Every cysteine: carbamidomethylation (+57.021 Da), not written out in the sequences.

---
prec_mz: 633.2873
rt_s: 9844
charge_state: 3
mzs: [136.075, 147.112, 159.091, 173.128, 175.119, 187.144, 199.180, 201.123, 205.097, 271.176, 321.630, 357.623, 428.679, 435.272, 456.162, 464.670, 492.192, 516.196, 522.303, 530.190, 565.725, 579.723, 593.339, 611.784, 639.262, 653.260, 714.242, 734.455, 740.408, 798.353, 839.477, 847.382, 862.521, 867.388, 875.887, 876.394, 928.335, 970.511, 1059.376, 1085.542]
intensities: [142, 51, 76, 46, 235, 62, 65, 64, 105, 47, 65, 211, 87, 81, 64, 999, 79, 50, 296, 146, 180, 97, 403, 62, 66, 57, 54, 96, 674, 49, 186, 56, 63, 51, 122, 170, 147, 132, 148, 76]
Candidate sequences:
1. FGVEQDVDMVFASFIR and a calcium ion in place of two protons (+37.947 Da), position not fixed by the fragments | 0.90
Protein: Pyruvate kinase PKM (Pkm, P52480)
Residues: 231-246
Organism: Mus musculus
Neutral mass: 1896.840 Da
Matched peaks: y1 (175.119) | y3 (435.272) | y4 (522.303) | y5 (593.339) | y6 (740.408) | y7 (839.477) | y8 (970.511) | y9 (1085.542) | y14++ (847.382) | y15++ (875.887) | b2 (205.097) | b6 (714.242) | b8 (928.335) | b9 (1059.376) | y2-NH3 (271.176) | y15++ isotope (876.394)

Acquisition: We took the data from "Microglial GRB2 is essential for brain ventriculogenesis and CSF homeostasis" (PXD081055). The sample originates from Mus musculus. Sample conditions: material: whole brain; genotype: wild type (Grb2 fl/fl control). Digestion: trypsin. Fragmentation by HCD; spectra measured on Q Exactive Plus.